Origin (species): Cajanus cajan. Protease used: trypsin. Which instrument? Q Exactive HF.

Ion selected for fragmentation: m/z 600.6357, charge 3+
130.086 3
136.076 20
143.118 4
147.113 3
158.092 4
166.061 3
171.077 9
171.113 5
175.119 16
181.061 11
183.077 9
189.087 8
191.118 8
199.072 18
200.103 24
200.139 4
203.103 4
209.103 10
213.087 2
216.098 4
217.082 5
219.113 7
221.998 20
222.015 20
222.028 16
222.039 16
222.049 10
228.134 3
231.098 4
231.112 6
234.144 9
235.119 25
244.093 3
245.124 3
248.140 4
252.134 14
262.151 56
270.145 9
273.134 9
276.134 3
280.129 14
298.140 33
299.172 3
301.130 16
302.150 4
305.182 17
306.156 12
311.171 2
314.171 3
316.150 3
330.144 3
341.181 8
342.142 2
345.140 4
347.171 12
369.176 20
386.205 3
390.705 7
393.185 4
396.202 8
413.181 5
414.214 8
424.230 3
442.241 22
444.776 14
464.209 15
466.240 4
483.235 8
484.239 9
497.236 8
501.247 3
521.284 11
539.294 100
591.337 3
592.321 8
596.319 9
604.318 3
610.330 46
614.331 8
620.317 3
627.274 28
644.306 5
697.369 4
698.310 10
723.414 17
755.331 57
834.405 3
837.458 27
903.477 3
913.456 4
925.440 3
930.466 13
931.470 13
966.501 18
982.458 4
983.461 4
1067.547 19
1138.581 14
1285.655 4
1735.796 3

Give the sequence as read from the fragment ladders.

Precursor m/z 600.6357, charge 3+, neutral mass 1798.885 Da.

With water plus a proton (19.018) as the starting point, the y ladder from the C-terminus reads:
y1 147.113: +128.095 = K
y2 234.144: +87.031 = S
y3 305.182: +71.038 = A
y4 442.241: +137.059 = H
y5 539.294: +97.053 = P
y6 610.330: +71.036 = A
y7 723.414: +113.084 = L/I
y8 837.458: +114.044 = N
y9 966.501: +129.043 = E
y10 1067.547: +101.046 = T
y11 1138.581: +71.034 = A
y12 1285.655: +147.074 = F
Final y -> MH+: 514.24 = a gap of unknown composition

b series read N-terminus first; origin at a proton (1.007):
b2 217.082: +216.075 = a gap that may be D + T, or E + S (this step gives no order)
b3 316.150: +99.068 = V
b 834.405: +518.255 = a gap of unknown composition

Across the two ladders, b 316.150 to the complement of y 1285.655: 199.09 = a gap that may be A + Q (this step gives no order)

The steps fix [216.075 Da]V[199.09 Da]FATENLAPHASK, where a mass stands for residues that they leave open. L is written for L/I.

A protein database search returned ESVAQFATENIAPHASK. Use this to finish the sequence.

216.075: ES, 216.075 by calculation
199.09: AQ, 199.096 by calculation
Calculated mass 1798.885 Da; observed 1798.885 Da.

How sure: very strong, 99%
Peak annotations: 130.09 [y1-NH3], 147.11 [y1], 189.09 [a2], 199.07 [b2-H2O], 217.08 [b2], 234.14 [y2], 298.14 [b3-H2O], 299.17 [internal VAQ], 305.18 [y3], 306.16 [internal APH], 316.15 [b3], 345.14 [internal TEN], 347.17 [internal AQF], 369.18 [b4-H2O], 386.21 [internal SVAQ], 393.19 [internal PHAS], 424.23 [y4-H2O], 442.24 [y4], 497.24 [b5-H2O], 521.28 [y5-H2O], 539.29 [y5], 592.32 [y6-H2O], 610.33 [y6], 644.31 [b6-H2O], 723.41 [y7], 834.41 [b8], 837.46 [y8], 966.50 [y9], 1067.55 [y10], 1138.58 [y11], 1285.66 [y12]